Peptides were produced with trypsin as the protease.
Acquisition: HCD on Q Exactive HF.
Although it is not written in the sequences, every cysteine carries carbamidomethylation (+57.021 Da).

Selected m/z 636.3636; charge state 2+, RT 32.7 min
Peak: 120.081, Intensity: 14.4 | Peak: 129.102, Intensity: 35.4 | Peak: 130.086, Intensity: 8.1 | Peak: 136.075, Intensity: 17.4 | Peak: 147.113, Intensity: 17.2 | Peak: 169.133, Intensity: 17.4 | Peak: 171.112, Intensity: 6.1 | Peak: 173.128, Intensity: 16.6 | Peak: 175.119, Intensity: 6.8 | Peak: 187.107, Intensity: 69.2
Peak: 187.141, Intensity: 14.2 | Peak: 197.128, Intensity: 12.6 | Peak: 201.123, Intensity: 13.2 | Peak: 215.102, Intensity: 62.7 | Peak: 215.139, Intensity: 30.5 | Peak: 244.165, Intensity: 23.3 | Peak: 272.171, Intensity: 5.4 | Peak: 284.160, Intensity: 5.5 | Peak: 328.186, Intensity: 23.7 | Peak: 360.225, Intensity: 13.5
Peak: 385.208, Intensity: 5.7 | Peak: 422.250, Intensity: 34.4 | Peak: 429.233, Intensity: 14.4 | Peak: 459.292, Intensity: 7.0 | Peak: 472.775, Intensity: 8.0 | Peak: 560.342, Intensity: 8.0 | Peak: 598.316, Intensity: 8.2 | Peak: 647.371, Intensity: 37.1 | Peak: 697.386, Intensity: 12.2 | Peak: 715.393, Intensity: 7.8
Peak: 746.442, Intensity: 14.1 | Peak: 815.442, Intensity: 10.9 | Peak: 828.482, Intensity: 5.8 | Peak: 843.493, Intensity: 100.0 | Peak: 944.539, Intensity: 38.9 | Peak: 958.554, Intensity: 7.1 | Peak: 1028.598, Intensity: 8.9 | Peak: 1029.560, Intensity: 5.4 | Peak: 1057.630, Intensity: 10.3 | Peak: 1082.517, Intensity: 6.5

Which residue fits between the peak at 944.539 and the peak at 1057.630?
The gap amounts to 113.091; the matching residue is leucine or isoleucine (L/I) at residue mass 113.084.

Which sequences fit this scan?
DVITPVSTVNVK (0.99)

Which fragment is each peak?
y8 843.493
a2 187.107
b2 215.102
y9 944.539
y6 647.371
y1-H2O 129.102
y8²⁺ 422.250
IT internal 215.139
b3 328.186
PV-CO internal 169.133
y1 147.113
TV-CO internal 173.128
b4 429.233
y7 746.442
y3 360.225
TV internal 201.123
PV internal 197.128
y10 1057.630
PVSTVN internal 598.316
y1-NH3 130.086
y5 560.342
y9²⁺ 472.775
y4 459.292
TPVS internal 385.208
PVS internal 284.160

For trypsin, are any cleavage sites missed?
None present.

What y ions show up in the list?
y1, y3, y4, y5, y6, y7, y8, y9 and y10.